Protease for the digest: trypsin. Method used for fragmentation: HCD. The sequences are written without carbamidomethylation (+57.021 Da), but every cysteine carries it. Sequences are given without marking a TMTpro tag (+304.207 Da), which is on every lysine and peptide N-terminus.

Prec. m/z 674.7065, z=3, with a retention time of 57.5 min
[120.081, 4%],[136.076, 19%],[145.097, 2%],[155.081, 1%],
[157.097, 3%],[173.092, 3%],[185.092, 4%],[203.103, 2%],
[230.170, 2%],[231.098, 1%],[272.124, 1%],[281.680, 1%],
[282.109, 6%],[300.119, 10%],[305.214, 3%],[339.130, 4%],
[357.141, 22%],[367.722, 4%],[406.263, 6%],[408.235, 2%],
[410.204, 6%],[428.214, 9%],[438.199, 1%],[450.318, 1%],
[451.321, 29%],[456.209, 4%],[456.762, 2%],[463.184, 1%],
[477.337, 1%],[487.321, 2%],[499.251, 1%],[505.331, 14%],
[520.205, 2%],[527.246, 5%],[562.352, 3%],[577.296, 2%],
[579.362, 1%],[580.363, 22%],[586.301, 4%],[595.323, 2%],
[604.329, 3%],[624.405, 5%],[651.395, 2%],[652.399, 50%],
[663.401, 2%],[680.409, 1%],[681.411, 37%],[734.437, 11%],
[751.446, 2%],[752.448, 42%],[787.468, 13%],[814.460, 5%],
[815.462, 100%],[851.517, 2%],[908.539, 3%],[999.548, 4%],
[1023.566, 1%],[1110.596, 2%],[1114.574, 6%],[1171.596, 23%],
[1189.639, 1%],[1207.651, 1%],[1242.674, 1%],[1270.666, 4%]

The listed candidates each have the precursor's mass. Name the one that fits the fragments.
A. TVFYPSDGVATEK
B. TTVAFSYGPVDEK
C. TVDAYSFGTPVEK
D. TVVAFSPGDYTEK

A, namely TVFYPSDGVATEK.

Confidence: near certain, 99%
Explained peaks: 120.081 -> immonium F; 136.076 -> immonium Y; 145.097 -> internal-AT-CO; 155.081 -> internal-AT-H2O; 157.097 -> internal-GV; 173.092 -> internal-AT; 185.092 -> internal-PS; 203.103 -> internal-TE-CO; 231.098 -> internal-TE; 272.124 -> internal-DGV; 281.680 -> y2-H2O^2; 282.109 -> internal-PSD-H2O; 300.119 -> internal-PSD; 305.214 -> tag ion; 357.141 -> internal-PSDG; 367.722 -> y4-H2O^2; 406.263 -> b1; 451.321 -> y1; 456.209 -> internal-PSDGV; 463.184 -> internal-YPSD; 477.337 -> a2; 487.321 -> b2-H2O; 505.331 -> b2; 527.246 -> internal-PSDGVA; 562.352 -> y2-H2O; 580.363 -> y2; 595.323 -> y9-H2O^2; 604.329 -> y9^2; 624.405 -> a3; 652.399 -> b3; 663.401 -> y3-H2O; 681.411 -> y3; 734.437 -> y4-H2O; 752.448 -> y4; 787.468 -> a4; 815.462 -> b4; 851.517 -> y5; 908.539 -> y6; 999.548 -> b6; 1023.566 -> y7; 1110.596 -> y8; 1114.574 -> b7; 1171.596 -> b8; 1189.639 -> y9-H2O; 1207.651 -> y9; 1242.674 -> a9; 1270.666 -> b9